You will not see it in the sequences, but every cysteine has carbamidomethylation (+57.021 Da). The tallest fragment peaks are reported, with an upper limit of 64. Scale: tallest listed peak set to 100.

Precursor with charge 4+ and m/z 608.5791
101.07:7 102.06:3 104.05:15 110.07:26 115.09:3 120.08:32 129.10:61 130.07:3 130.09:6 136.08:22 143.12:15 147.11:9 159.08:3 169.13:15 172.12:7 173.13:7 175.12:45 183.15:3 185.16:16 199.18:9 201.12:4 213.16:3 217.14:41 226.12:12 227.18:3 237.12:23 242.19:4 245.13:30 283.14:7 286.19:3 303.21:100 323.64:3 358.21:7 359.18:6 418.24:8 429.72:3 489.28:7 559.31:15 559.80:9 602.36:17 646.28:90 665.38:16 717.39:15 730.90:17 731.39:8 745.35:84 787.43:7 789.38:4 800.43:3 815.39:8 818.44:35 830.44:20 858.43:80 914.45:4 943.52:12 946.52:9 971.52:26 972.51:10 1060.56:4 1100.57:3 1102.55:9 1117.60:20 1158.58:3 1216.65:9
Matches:
1) TERGSDVIIMLVGNKTDLADKR	0.99
PTMs: none; Precursor mass error: -1.1 ppm; Observed mass: 2430.287 Da
Fragment annotation:
immonium E	102.06
immonium M	104.05
y1	175.12
internal VI-CO	185.16
internal II-CO	199.18
internal VI	213.16
internal IM-CO	217.14
internal II	227.18
internal IM	245.13
y2-NH3	286.19
y2	303.21
b6^2+	323.64
internal IIM	358.21
y3	418.24
b8^2+	429.72
y4	489.28
y10^2+	559.31
y5	602.36
b6	646.28
y12^2+	665.38
y6	717.39
y13^2+	730.90
b7	745.35
y14^2+	787.43
y7-H2O	800.43
y7	818.44
a8	830.44
b8	858.43
a9	943.52
y8	946.52
b9	971.52
y9	1060.56
y10-NH3	1100.57
b10	1102.55
y10	1117.60
y11	1216.65

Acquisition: Sample origin: Homo sapiens. Recorded for this sample: material: peripheral blood mononuclear cells; treatment: inflammatory stimulation; extract: cytoplasmic protein fraction; method: Q Exactive, shotgun LC-MS/MS. Cleavage enzyme: trypsin. These are HCD spectra.